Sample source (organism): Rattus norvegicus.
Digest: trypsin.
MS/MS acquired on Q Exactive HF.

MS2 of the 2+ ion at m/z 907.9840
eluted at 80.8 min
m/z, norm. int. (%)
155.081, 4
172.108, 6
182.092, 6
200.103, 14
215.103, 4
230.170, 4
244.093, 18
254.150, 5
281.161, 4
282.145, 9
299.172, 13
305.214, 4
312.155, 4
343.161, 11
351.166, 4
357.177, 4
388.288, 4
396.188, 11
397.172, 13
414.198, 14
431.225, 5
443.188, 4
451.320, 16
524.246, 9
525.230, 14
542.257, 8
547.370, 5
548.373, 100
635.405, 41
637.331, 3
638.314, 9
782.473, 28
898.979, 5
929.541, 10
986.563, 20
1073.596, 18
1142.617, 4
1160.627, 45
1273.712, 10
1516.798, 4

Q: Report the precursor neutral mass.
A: With 1.00728 as the proton mass, (m/z − 1.00728) × 2 = 1813.953 Da.

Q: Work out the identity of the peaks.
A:
451.320 → y_1
548.373 → y_2
635.405 → y_3
782.473 → y_4
929.541 → y_5
986.563 → y_6
1073.596 → y_7
1160.627 → y_8
1273.712 → y_9
1516.798 → y_11
200.103 → b_2
299.172 → b_3
414.198 → b_4
542.257 → b_5
1142.617 → y_8-H2O
182.092 → b_2-H2O
281.161 → b_3-H2O
282.145 → b_3-NH3
396.188 → b_4-H2O
397.172 → b_4-NH3
524.246 → b_5-H2O
525.230 → b_5-NH3
637.331 → b_6-H2O
638.314 → b_6-NH3
172.108 → a_2
898.979 → precursor-H2O++
215.103 → internal-VD
244.093 → internal-DQ
343.161 → internal-VDQ
357.177 → internal-DQI
305.214 → intact tag

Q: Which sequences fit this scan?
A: QAVDQISSGFFSPK[TMTpro] (secure, 99%)

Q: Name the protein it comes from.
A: Glycogen phosphorylase, brain form (Pygb, P53534), residues 741 to 754.

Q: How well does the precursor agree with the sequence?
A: By calculation the m/z is 907.9840, which means an error of 0.0 ppm.

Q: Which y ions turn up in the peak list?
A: y1, y2, y3, y4, y5, y6, y7, y8, y9 and y11.